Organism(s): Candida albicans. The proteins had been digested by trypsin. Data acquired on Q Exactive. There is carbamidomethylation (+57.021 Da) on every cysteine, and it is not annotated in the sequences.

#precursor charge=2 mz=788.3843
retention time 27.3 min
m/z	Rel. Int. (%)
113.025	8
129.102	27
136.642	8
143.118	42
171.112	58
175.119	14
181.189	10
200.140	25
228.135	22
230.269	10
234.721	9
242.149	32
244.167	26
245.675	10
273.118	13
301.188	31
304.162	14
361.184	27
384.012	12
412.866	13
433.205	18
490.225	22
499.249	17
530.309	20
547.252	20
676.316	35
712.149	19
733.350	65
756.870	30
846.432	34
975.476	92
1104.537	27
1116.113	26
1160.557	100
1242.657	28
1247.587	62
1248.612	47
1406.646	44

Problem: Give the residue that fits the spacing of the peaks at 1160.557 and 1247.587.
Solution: The peaks are 87.030 apart, matching serine (S) with residue mass 87.032.

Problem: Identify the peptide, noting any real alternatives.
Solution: AVASSGQELSVEERN (0.99)

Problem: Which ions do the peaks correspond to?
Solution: 143.118 a2; 171.112 b2; 242.149 b3; 273.118 SGQ internal; 547.252 y4; 733.350 y6; 846.432 y7; 975.476 y8; 1160.557 y10; 1247.587 y11

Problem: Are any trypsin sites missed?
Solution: The sequence shows 1: after R14.

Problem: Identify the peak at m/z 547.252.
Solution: At m/z 547.252 the ion is y4, which denotes the last 4 residues (EERN), charge 1+.

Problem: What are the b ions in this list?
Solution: b2 and b3.

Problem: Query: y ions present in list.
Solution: y4, y6, y7, y8, y10 and y11.